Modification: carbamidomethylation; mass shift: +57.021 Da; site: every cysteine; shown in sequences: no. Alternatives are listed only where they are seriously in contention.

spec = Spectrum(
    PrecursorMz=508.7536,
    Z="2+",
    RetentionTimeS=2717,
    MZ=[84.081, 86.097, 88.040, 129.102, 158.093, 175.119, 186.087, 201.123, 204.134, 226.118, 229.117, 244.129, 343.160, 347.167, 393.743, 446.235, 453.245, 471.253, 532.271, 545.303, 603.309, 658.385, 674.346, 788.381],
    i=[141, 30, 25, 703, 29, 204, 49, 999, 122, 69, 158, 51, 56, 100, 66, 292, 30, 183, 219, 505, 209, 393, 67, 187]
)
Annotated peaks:
imm. K-NH3	84.081
imm. L/I	86.097
a1	88.040
y1-H2O	129.102
int. NA-CO	158.093
int. NA	186.087
a2	201.123
y2	204.134
b2	229.117
b3	343.160
y6	532.271
y7	603.309
y8	674.346
y9	788.381
First choice: DINAAGGVDGK 99%
Precursor error: -0.8 ppm | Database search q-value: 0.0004 | Source protein: Branched-chain amino acids ABC transporter-periplasmic leucine binding subunit (livK, Q88NR4) | Location: 55-65 | Observed mass: 1015.493 Da | Order not fixed by the main ion series: D1-I2, G6-D9, G10-K11
Probably co-isolated: GGDKLVVGDR (2+, m/z 508.28): y1 175.119, y3 347.167, y4 446.235, b5 471.253, y5 545.303, y6 658.385

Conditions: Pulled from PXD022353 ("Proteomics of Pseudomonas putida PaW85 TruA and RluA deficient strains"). The sample originates from Pseudomonas putida KT2440. The sample: strain: PaW85 (KT2440 isogenic); material: whole cells; genotype: truA deletion; medium: M9 glucose + casamino acids; time: mid-log phase. The enzyme used for digestion was trypsin. The data come from LTQ Orbitrap XL.